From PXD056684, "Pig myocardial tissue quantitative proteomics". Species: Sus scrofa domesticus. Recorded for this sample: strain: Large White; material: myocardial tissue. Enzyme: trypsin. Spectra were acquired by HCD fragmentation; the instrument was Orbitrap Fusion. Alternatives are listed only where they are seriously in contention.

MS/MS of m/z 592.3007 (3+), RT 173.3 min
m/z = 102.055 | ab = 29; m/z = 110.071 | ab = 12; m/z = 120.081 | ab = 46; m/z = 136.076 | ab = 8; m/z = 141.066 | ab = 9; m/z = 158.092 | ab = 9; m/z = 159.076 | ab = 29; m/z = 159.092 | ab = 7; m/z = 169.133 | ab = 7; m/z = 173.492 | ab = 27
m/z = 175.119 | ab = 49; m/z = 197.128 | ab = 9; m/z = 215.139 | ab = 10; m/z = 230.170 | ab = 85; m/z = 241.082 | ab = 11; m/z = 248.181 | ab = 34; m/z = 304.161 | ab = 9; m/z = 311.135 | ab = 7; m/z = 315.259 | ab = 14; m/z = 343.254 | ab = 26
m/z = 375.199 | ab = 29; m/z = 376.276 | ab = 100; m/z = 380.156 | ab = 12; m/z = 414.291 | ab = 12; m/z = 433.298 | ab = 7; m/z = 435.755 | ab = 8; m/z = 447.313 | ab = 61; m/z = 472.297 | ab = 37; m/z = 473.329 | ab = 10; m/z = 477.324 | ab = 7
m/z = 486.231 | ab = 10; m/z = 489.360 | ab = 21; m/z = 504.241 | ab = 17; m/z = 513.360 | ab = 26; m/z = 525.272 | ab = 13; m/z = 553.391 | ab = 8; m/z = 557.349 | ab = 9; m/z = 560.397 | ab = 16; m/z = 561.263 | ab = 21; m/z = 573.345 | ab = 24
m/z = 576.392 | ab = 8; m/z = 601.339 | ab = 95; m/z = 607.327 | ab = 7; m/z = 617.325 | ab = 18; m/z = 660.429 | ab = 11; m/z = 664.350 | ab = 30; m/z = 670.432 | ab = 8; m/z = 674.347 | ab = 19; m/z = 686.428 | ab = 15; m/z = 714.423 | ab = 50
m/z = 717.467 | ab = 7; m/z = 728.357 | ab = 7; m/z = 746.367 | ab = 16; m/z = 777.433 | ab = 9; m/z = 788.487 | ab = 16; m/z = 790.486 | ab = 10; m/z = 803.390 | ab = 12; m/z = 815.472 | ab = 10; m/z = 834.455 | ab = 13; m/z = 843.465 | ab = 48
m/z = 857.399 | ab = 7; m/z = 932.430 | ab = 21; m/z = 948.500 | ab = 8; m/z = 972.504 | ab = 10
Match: (tmt)-IEELEE(cam)EIEAER
How sure: 0.40
Not ruled out: (tmt)-IEELEEE(cam)IEAER (prob. 0.30)
Measured neutral mass: 1773.880 Da
Peak identities for the leading candidate:
y1	175.119
y2	304.161
y3	375.199
y4	504.241
y5	617.325
y6	746.367
y7	932.430
b1	343.254
b2	472.297
b3	601.339
b4	714.423
b5	843.465
y1-NH3	158.092
y4-H2O	486.231
y6-H2O	728.357
a1	315.259
a3	573.345
a4	686.428
a5	815.472
imm E	102.055
cleaved tag	230.170